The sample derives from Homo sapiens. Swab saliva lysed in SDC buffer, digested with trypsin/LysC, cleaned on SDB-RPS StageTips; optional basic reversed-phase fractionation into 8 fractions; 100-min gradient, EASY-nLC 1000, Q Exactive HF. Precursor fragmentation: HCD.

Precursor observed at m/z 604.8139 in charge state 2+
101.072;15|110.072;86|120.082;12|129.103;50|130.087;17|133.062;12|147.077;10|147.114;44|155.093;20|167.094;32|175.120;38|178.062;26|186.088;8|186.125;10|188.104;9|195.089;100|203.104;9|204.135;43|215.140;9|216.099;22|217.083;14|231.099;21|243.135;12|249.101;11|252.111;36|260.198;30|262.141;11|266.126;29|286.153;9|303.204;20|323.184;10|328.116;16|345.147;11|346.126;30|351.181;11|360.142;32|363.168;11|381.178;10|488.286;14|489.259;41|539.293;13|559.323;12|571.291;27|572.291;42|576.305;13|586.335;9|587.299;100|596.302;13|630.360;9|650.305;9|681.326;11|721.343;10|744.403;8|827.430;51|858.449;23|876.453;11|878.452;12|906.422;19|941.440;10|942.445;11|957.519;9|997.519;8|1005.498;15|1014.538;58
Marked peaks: 147.11 = y1 +K; 204.14 = y2 +G; 303.20 = y3 +V; 488.29 = y5 +GQ; 559.32 = y6 +A; 630.36 = y7 +A; 744.40 = y8 +N; 858.45 = y9 +N; 957.52 = y10 +V; 1014.54 = y11 +G; 576.31 = y12^2 +H; 195.09 = b2 +GH; 252.11 = b3 +G; 351.18 = b4 +V; 650.31 = b7 +NNA; 721.34 = b8 +A; 906.42 = b10 +GQ; 1005.50 = b11 +V; 129.10 = y1-H2O; 130.09 = y1-NH3; 186.13 = y2-H2O; 997.52 = y11-NH3; 167.09 = a2; 323.18 = a4; 596.30 = prec-NH3^2; 186.09 = int. NA; 101.07 = imm. Q; 110.07 = imm. H
Rank 1: GHGVNNAAGQVGK (secure, 99%)
Calculated monoisotopic mass: 1207.6058 Da; Precursor error: +6.2 ppm; Intensity explained: 48%; Taxon: Homo sapiens; Measured neutral mass: 1207.613 Da; Residues the ladder does not order: G9-Q10